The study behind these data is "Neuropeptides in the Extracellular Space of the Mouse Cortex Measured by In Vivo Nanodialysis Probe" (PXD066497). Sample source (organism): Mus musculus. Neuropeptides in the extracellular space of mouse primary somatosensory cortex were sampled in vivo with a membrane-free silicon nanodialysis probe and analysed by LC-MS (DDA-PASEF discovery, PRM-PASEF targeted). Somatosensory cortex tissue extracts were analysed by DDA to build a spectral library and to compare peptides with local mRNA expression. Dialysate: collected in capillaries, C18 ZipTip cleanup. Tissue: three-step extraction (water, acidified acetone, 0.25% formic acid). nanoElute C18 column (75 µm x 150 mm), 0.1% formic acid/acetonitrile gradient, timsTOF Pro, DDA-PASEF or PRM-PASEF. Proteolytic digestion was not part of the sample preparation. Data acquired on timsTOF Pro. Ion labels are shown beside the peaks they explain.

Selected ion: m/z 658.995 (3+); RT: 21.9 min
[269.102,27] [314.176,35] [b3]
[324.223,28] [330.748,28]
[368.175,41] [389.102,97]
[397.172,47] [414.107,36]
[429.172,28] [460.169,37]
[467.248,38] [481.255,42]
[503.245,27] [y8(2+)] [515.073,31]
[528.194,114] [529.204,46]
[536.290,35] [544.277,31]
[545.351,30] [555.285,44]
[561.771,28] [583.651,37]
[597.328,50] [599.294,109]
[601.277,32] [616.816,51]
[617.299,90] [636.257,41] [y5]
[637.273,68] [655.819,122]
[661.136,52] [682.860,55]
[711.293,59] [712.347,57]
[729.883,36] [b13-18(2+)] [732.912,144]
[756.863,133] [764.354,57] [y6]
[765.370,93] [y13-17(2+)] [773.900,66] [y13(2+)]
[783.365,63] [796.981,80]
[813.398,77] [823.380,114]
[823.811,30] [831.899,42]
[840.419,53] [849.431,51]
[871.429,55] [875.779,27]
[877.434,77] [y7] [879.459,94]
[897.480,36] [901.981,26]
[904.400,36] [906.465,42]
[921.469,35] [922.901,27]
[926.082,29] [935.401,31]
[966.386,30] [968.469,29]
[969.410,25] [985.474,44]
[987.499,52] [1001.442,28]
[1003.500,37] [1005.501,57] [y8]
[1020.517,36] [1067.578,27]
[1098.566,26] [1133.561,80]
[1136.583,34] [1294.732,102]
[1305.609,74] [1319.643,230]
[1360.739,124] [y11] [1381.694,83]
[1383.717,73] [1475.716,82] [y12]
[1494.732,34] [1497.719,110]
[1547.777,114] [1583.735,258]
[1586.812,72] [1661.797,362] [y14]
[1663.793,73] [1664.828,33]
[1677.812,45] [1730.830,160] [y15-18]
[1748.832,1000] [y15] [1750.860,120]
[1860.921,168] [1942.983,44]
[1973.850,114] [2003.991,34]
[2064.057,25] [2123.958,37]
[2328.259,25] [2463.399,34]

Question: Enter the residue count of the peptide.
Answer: The peptide has 17 residues.

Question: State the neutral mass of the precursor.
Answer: 1973.963 Da; that is (m/z − 1.00728) times 3.

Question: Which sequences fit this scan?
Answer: {"(ac)-ALSDADVQKQIKHMMAF": "99%"}

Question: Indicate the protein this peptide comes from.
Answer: V-type proton ATPase subunit E 1 (Atp6v1e1, P50518), residues 2 to 18.

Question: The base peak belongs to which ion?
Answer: m/z 1748.832: y15, the last 15 residues (SDADVQKQIKHMMAF), charge 1+.

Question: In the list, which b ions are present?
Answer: b3.